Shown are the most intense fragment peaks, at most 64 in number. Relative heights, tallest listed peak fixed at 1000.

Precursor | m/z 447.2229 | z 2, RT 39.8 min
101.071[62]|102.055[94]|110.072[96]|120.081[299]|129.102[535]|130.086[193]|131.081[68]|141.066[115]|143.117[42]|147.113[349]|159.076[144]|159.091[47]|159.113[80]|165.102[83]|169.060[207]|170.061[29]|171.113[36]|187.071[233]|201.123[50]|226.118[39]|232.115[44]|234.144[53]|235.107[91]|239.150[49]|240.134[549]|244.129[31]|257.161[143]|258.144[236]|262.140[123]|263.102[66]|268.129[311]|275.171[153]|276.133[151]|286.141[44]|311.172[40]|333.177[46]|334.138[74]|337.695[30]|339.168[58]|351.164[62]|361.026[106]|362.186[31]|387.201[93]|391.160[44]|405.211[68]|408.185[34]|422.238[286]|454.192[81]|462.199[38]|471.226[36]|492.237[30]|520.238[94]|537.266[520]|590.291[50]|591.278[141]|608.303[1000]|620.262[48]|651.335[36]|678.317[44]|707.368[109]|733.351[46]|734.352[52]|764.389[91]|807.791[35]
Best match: EGVADFQK
Assignment confidence: 99%
PTMs: none
Error: +2.5 ppm
Backbone bonds with an ion: 7 of 7
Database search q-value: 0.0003
Species: Blautia producta
Residues whose order the peaks leave open: none
Fragment annotation: 101.071 is immonium Q; 102.055 is a1; 120.081 is immonium F; 129.102 is y1-H2O; 130.086 is y1-NH3; 143.117 is VA-CO internal; 147.113 is y1; 159.076 is a2; 169.060 is b2-H2O; 171.113 is VA internal; 187.071 is b2; 235.107 is DF-CO internal; 257.161 is y2-H2O; 258.144 is a3; 263.102 is DF internal; 268.129 is b3-H2O; 275.171 is y2; 276.133 is FQ internal; 286.141 is b3; 334.138 is ADF internal; 339.168 is b4-H2O; 391.160 is DFQ internal; 405.211 is y3-NH3; 422.238 is y3; 454.192 is b5-H2O; 462.199 is ADFQ internal; 520.238 is y4-NH3; 537.266 is y4; 590.291 is y5-H2O; 591.278 is y5-NH3; 608.303 is y5; 707.368 is y6; 764.389 is y7

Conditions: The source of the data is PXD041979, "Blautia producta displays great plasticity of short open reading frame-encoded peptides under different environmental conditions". Species sampled: Blautia producta ATCC 27340 = DSM 2950. These conditions combined YCFA or BHI medium, different pH values and supplements (yeast extract, short-chain fatty acids or LPS). Full proteomes and low-molecular-weight fractions (after acidic or basic depletion of large proteins) were analysed by bottom-up proteomics, and two conditions were also analysed by top-down proteomics. Recorded for this sample: strain: DSM 2950; genome: CP039126; material: cells; time: exponential phase; medium: YCFA; extract: low-molecular-weight fraction, basic depletion (ACN/TEAB). Proteolysis was carried out with trypsin. MS2 fragmentation method: HCD.